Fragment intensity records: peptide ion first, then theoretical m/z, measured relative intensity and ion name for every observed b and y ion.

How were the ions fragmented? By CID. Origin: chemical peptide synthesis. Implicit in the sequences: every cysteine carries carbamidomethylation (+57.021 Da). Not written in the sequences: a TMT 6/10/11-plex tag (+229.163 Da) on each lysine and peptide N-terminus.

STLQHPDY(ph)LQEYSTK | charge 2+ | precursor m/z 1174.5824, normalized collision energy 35
376.276:7.0 = y1+
418.250:8.0 = b2+
477.323:11.0 = y2+
531.334:19.0 = b3+
549.306:2.0 = y7++
564.355:20.0 = y3+
626.284:1.0 = b8++
659.393:91.0 = b4+
727.419:29.0 = y4+
728.334:13.0 = y9++
796.451:100.0 = b5+
811.377:3.0 = b11++
845.390:3.0 = y11++
856.461:14.0 = y5+
892.908:2.0 = b12++
893.504:3.0 = b6+
965.961:6.0 = y13++
984.520:10.0 = y6+
986.948:4.0 = b14++
1008.531:56.0 = b7+
1016.485:4.0 = y14++
1097.604:23.0 = y7+
1251.561:5.0 = b8+
1340.634:40.0 = y8+
1364.645:5.0 = b9+
1455.661:28.0 = y9+
1492.703:8.0 = b10+
1552.713:84.0 = y10+
1621.746:14.0 = b11+
1689.772:28.0 = y11+
1784.809:10.0 = b12+
1930.915:2.0 = y13+

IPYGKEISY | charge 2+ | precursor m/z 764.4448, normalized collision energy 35
343.254:33.0 = b1+
509.328:2.0 = b5++
573.850:20.0 = b6++
593.321:16.0 = y8++
603.370:1.0 = b3+
630.392:19.0 = b7++
660.392:2.0 = b4+
673.908:17.0 = b8++
925.519:5.0 = y6+
1088.583:2.0 = y7+
1185.635:100.0 = y8+

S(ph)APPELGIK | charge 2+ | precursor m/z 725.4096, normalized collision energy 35
376.276:16.0 = y1+
397.169:17.0 = b1+
468.206:9.0 = b2+
489.360:4.0 = y2+
491.810:13.0 = y7++
546.381:17.0 = y3+
659.465:22.0 = y4+
662.311:2.0 = b4+
788.508:3.0 = y5+
791.354:12.0 = b5+
885.561:8.0 = y6+
904.438:7.0 = b6+
961.459:3.0 = b7+
982.613:100.0 = y7+
1053.651:32.0 = y8+
1074.543:9.0 = b8+

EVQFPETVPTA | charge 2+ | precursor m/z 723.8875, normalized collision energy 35
288.155:44.0 = y3+
387.224:1.0 = y4+
586.340:5.0 = b3+
714.367:8.0 = y7+
733.408:6.0 = b4+
959.504:1.0 = b6+
1060.551:2.0 = b7+
1159.620:100.0 = b8+

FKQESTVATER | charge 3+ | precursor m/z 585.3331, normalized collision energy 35
175.119:18.0 = y1+
203.108:1.0 = y3++
304.162:4.0 = y2+
367.752:21.0 = b2++
377.239:12.0 = b1+
382.201:1.0 = y7++
405.209:5.0 = y3+
431.781:27.0 = b3++
476.246:14.0 = y4+
496.302:100.0 = b4++
539.818:34.0 = b5++
575.315:17.0 = y5+
590.342:3.0 = b6++
639.877:65.0 = b7++
675.395:63.0 = b8++
676.362:62.0 = y6+
689.380:30.0 = y10++
725.919:32.0 = b9++
734.497:3.0 = b2+
763.394:79.0 = y7+
790.440:96.0 = b10++
862.555:1.0 = b3+
892.437:11.0 = y8+
991.598:2.0 = b4+
1020.496:8.0 = y9+
1078.630:1.0 = b5+
1179.677:1.0 = b6+
1278.746:1.0 = b7+

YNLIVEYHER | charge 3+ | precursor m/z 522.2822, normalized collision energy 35
175.119:3.0 = y1+
221.114:3.0 = y3++
302.646:10.0 = y4++
304.162:7.0 = y2+
367.167:14.0 = y5++
416.701:30.0 = y6++
441.220:19.0 = y3+
473.243:7.0 = y7++
507.276:22.0 = b2+
604.284:39.0 = y4+
620.361:85.0 = b3+
631.343:6.0 = b8++
695.864:12.0 = b9++
733.445:100.0 = b4+
832.513:73.0 = b5+
945.479:3.0 = y7+
961.556:8.0 = b6+
1124.619:2.0 = b7+

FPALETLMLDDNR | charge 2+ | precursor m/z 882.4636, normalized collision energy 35
289.162:28.0 = y2+
377.239:37.0 = b1+
404.189:14.0 = y3+
474.291:3.0 = b2+
489.240:1.0 = y8++
519.216:5.0 = y4+
545.328:9.0 = b3+
610.303:1.0 = y10++
632.300:5.0 = y5+
645.822:5.0 = y11++
658.413:11.0 = b4+
694.348:2.0 = y12++
763.340:10.0 = y6+
787.455:21.0 = b5+
888.503:6.0 = b6+
977.472:17.0 = y8+
1001.587:13.0 = b7+
1106.515:12.0 = y9+
1132.627:13.0 = b8+
1219.599:6.0 = y10+
1245.711:8.0 = b9+
1290.636:4.0 = y11+
1360.738:28.0 = b10+
1387.689:100.0 = y12+
1475.765:39.0 = b11+
1589.808:4.0 = b12+

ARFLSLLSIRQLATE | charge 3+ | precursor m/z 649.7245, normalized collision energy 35
229.158:6.0 = b2++
249.108:13.0 = y2+
301.207:2.0 = b1+
302.692:5.0 = b3++
320.145:1.0 = y3+
359.198:3.0 = y6++
402.750:13.0 = b5++
457.308:2.0 = b2+
459.292:21.0 = b6++
515.834:39.0 = b7++
559.350:25.0 = b8++
561.288:5.0 = y5+
615.892:9.0 = b9++
693.943:26.0 = b10++
717.389:11.0 = y6+
757.972:8.0 = b11++
804.493:4.0 = b5+
814.514:49.0 = b12++
823.983:1.0 = y14++
830.473:11.0 = y7+
850.033:100.0 = b13++
900.557:37.0 = b14++
917.505:44.0 = y8+
1030.589:18.0 = y9+
1117.693:2.0 = b8+
1143.673:4.0 = y10+
1230.777:4.0 = b9+
1343.789:2.0 = y12+